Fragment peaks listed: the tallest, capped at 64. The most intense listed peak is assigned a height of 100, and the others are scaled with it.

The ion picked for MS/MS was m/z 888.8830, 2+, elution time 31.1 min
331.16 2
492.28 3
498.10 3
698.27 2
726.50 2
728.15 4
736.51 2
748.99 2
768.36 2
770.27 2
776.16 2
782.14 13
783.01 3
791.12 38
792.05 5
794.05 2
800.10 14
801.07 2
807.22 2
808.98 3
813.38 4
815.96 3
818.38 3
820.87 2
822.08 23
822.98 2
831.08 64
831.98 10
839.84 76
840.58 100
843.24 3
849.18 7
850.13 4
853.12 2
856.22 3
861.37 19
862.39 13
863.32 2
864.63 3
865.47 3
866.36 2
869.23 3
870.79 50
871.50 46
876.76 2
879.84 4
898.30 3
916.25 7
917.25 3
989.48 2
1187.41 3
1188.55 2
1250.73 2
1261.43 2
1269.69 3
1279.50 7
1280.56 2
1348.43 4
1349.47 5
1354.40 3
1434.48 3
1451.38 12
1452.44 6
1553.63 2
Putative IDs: {"HSTPS(ph)PTKYSLS(ph)PSK": 0.85}
PTMs: phosphorylation on S5 and phosphorylation on S12; Formula: C71H115N19O30P2; Precursor mass error: -1.0 ppm; Matched intensity: 29%; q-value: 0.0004; Taxon: Mus musculus
Explained peaks: 331.16 y3 | 492.28 b5-H3PO4 | 498.10 y4 | 698.27 y6 | 770.27 b7-H2O | 818.38 b8-H3PO4 | 839.84 parent-H3PO4(2+) | 843.24 y7-H2O | 861.37 y7 | 862.39 y7 M+1 | 879.84 parent-H2O(2+) | 898.30 b8-H2O | 916.25 b8 | 917.25 b8 M+1 | 1187.41 y10 | 1188.55 y10 M+1 | 1261.43 b11-H2O | 1279.50 b11 | 1280.56 b11 M+1 | 1348.43 b12-H3PO4 | 1354.40 y11 | 1434.48 y12-NH3 | 1451.38 y12 | 1452.44 y12 M+1

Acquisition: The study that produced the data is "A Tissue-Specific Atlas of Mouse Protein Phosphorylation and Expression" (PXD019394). The sample originates from Mus musculus. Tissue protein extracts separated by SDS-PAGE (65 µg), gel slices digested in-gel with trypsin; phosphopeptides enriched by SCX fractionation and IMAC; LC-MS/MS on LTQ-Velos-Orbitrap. Sample details: run type: fraction series; material: testis; extract: phosphopeptides, SCX-IMAC enrichment; fraction: 11. The digestion used trypsin. These are CID spectra. Fragment m/z values are accurate only to about 0.5.